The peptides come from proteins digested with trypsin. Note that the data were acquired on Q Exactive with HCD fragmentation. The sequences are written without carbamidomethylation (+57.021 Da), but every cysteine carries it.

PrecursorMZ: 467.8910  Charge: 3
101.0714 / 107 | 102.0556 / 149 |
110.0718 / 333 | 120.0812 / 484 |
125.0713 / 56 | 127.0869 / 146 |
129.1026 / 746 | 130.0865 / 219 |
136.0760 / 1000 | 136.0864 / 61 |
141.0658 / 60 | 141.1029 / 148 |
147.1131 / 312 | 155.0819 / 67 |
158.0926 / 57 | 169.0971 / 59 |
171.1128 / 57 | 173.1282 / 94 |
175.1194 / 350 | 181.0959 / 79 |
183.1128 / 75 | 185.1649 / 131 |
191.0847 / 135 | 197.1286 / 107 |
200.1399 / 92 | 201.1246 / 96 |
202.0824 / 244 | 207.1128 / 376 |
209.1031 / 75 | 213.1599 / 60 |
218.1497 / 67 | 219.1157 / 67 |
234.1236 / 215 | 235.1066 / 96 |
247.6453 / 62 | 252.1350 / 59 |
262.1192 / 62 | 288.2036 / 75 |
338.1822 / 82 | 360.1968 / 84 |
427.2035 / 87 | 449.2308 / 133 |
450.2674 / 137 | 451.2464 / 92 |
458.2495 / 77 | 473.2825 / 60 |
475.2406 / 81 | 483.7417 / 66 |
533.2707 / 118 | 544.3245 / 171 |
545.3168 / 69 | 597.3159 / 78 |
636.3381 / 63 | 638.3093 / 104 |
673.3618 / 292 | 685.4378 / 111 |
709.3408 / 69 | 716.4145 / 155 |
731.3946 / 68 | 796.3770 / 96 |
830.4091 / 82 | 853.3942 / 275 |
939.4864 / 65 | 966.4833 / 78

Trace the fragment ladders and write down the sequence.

From precursor m/z 467.8910 and charge 3+, the neutral mass comes to 1400.651 Da.

Reading the y ions from the C-terminus, with water plus a proton (19.018) as the start:
y1 175.1194: +156.1016 = R
y2 338.1822: +163.0628 = Y
y3 475.2406: +137.0584 = H
y4 638.3093: +163.0687 = Y
y5 709.3408: +71.0315 = A
y6 796.3770: +87.0362 = S
y7 853.3942: +57.0172 = G
y8 966.4833: +113.0891 = L/I
End of the y ladder to MH+: 435.18 = residues not identified by this step

From these steps alone: {435.18}LGSAYHYR. Leu and Ile weigh the same, so both are written L.

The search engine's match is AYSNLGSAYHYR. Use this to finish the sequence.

The gap of 435.18 is AYSN, calculated 435.175.
Its calculated mass is 1400.647 Da, and the precursor gives 1400.651.

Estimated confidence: near certain, 99%
Fragment annotation:
m/z 136.0760: imm Y
m/z 207.1128: a2
m/z 175.1194: y1
m/z 110.0718: imm H
m/z 853.3942: y7
m/z 638.3093: y4
m/z 796.3770: y6
m/z 235.1066: b2
m/z 427.2035: y7^2
m/z 338.1822: y2
m/z 475.2406: y3
m/z 966.4833: y8
m/z 709.3408: y5
m/z 483.7417: y8^2
m/z 158.0926: y1-17